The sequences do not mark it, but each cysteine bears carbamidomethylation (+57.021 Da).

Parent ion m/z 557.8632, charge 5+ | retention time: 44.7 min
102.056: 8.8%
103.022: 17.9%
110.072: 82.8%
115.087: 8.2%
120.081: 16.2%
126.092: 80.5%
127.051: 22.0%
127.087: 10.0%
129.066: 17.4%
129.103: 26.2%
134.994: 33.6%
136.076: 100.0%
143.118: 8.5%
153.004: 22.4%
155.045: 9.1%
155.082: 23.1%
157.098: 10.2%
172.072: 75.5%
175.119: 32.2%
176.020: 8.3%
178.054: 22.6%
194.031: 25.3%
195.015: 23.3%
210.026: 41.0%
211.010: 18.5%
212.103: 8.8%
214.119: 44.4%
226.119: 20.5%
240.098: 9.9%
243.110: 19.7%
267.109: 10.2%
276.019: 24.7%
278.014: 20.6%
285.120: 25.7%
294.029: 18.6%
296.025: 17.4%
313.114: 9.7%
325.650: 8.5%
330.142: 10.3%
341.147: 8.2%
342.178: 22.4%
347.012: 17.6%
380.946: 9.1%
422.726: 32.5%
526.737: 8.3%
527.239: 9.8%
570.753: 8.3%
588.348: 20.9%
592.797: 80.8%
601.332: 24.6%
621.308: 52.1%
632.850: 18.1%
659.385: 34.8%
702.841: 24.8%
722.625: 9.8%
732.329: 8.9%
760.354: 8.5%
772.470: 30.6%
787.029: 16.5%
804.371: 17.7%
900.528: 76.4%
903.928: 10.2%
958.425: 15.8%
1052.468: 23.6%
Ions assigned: 175.119 = y1; 422.726 = y7^2; 592.797 = y10^2; 621.308 = y11^2; 702.841 = y12^2; 760.354 = y13^2; 903.928 = y16^2; 787.029 = y22^3; 172.072 = b2; 243.110 = b3; 330.142 = b4; 155.045 = b2-NH3; 313.114 = b4-NH3; 226.119 = int(PGA); 341.147 = int(PQD); 110.072 = H immonium; 136.076 = Y immonium
Interpretation: GNASPGAATHDSLSDYGPQDSRPTPMR
ID confidence: 90%
Mods: none
Bond coverage: 11 of 26
Observed mass: 2784.280 Da
Order taken from the database: G1-N2, G6-D11, S12-S14, P18-D20, S21-M26

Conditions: Sample organism: Homo sapiens. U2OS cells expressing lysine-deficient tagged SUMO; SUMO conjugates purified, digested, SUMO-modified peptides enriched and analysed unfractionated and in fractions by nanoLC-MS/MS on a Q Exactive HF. The digestion used trypsin. Tandem mass spectra were obtained by HCD.